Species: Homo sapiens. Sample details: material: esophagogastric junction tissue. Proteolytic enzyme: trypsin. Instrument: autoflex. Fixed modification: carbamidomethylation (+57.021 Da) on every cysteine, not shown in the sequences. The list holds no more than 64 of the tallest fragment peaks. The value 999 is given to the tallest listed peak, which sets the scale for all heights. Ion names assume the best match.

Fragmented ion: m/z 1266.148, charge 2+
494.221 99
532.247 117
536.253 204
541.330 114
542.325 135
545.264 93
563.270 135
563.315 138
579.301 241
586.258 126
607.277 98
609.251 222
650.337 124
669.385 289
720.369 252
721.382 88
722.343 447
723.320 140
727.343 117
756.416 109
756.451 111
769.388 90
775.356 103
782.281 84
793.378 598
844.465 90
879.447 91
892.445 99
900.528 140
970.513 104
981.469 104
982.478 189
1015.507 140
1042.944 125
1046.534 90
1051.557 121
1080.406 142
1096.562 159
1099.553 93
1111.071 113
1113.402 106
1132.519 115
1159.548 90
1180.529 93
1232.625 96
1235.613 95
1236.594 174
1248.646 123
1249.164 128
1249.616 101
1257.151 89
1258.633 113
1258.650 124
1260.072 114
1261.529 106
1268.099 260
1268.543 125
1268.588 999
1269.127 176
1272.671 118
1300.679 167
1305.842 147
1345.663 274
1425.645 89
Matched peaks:
* 494.221 = y4
* 609.251 = y5 +D
* 722.343 = y6 +I
* 793.378 = y7 +A
* 892.445 = y8 +V
* 1345.663 = y12
* 541.330 = b5
* 669.385 = b6 +Q
* 756.416 = b7 +S
* 1300.679 = b12
* 775.356 = y7-H2O
* 879.447 = y16-H2O²⁺
* 1272.671 = a12
* 1257.151 = precursor-H2O²⁺
Candidate: IQVISQSSTELNPIEVAIDEMSK
ID confidence: fairly high
Modifications: none | Formula: C108H183N27O40S | Bonds covered: 10 of 22 | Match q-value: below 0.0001 | Protein: Dedicator of cytokinesis protein 10 (DOCK10, Q96BY6) | Location: 2016-2038 | Taxon: Homo sapiens | Stretches of unproven order: I1-S5, S8-L11, P13-E15, E20-K23